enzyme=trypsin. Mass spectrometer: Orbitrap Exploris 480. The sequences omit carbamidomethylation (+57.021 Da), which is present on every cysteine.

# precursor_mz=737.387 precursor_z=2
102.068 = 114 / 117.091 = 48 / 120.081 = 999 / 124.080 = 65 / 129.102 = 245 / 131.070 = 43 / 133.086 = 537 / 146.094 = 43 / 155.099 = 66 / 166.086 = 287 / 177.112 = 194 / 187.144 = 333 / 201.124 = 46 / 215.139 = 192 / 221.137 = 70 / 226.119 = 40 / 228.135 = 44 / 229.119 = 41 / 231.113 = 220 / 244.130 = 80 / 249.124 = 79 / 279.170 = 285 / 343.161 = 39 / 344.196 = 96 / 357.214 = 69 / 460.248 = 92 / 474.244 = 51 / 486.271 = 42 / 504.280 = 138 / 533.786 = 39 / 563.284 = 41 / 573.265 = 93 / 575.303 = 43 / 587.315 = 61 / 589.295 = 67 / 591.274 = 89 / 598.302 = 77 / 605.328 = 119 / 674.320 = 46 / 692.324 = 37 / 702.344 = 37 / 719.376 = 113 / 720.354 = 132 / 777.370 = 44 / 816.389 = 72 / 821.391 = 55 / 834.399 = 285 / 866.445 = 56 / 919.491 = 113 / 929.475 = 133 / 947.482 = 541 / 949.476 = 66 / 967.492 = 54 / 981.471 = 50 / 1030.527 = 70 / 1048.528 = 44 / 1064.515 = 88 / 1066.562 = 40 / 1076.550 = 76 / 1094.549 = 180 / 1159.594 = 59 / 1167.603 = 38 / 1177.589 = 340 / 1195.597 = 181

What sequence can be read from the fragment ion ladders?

Taking the precursor at m/z 737.387 with its charge of 2+, we get a neutral mass of 1472.759 Da.

Take a proton (1.007) as the start and read the b series from the N-terminus:
b2 229.119: +228.112 = a gap that may be D + L/I, or E + V, or M + P (this step gives no order)
b3 357.214: +128.095 = K
b4 504.280: +147.066 = F
b5 605.328: +101.048 = T
b6 720.354: +115.026 = D
b7 777.370: +57.016 = G
b8 834.399: +57.029 = G
b9 947.482: +113.083 = L/I
b10 1094.549: +147.067 = F
b11 1195.597: +101.048 = T
Last b ion to MH+ minus water: 260.16 = a gap that may be F + L/I (this step gives no order)

Result: [228.112 Da]KFTDGGLFT[260.16 Da], incomplete where a mass is shown. I and L are not distinguished.

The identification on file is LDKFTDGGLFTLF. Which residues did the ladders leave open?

The gap of 228.112 is LD, calculated 228.111.
The gap of 260.16 is LF, calculated 260.152.
The whole peptide comes to 1472.755 Da, against 1472.759 measured.

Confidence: firm, 99%
Identified fragments: 120.081: Imm-F, 166.086: y1+, 187.144: internal TL-CO, 201.124: a2+, 215.139: internal TL, 228.135: internal GGL, 229.119: b2+, 231.113: internal FT-H2O, 244.130: internal DK, 249.124: internal FT, 279.170: y2+, 343.161: internal DGGL, 357.214: b3+, 474.244: b9++, 486.271: b4-H2O+, 504.280: b4+, 587.315: b5-H2O+, 589.295: b11-H2O++, 598.302: b11++, 605.328: b5+, 702.344: b6-H2O+, 720.354: b6+, 777.370: b7+, 816.389: b8-H2O+, 834.399: b8+, 919.491: a9+, 929.475: b9-H2O+, 947.482: b9+, 1066.562: a10+, 1094.549: b10+, 1167.603: a11+, 1177.589: b11-H2O+, 1195.597: b11+